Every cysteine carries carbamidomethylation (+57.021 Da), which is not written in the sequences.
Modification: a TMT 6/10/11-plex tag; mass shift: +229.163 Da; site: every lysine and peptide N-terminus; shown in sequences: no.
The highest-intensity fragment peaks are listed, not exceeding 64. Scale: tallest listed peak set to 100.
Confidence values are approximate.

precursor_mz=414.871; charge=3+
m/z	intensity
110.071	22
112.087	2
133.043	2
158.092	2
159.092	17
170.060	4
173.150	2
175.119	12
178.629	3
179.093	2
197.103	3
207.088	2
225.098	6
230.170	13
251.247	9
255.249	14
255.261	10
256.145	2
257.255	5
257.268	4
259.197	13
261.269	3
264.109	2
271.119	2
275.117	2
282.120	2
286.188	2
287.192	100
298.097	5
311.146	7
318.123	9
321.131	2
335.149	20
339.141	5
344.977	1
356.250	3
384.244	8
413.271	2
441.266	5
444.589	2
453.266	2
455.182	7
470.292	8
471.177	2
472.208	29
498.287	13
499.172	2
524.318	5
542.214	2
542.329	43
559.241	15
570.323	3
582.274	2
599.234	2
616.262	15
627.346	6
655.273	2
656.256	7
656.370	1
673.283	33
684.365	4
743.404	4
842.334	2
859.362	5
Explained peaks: 175.119 (y1), 335.149 (y2), 472.208 (y3), 559.241 (y4), 616.262 (y5), 673.283 (y6), 225.098 (y6^3+), 859.362 (y7), 287.192 (b1), 384.244 (b2), 570.323 (b3), 627.346 (b4), 684.365 (b5), 158.092 (y1-NH3), 318.123 (y2-NH3), 455.182 (y3-NH3), 542.214 (y4-NH3), 271.119 (y4-H2O^2+), 599.234 (y5-NH3), 655.273 (y6-H2O), 656.256 (y6-NH3), 842.334 (y7-NH3), 259.197 (a1), 356.250 (a2), 542.329 (a3), 656.370 (a5), 264.109 (int. GSH-H2O), 282.120 (int. GSH), 298.097 (int. HC), 339.141 (int. GGSH), 110.071 (imm. H), 112.087 (imm. R-NH3), 133.043 (imm. C(cam)), 159.092 (imm. W), 230.170 (whole tag)
Best match: GPWGGSHCR
Estimated confidence: 0.99
Competing matches: nothing close
PTMs: only the fixed ones
Molecular formula: C50[13C]4H80N17[15N]O14S
Calculated monoisotopic mass: 1241.5927 Da
Share of listed intensity explained: 77%
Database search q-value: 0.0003
Measured neutral mass: 1241.591 Da
Residues whose order the peaks leave open: none

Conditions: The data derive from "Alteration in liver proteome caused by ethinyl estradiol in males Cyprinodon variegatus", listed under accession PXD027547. Species of origin: Cyprinodon variegatus. Recorded for this sample: run type: fraction series; material: liver; sex: male; TMT mix: 5 ethinyl estradiol 100 ng/L pools and 5 solvent control (DMSO) pools; time: 7 days exposure. The digesting enzyme was trypsin. Spectrometer: LTQ Orbitrap Elite.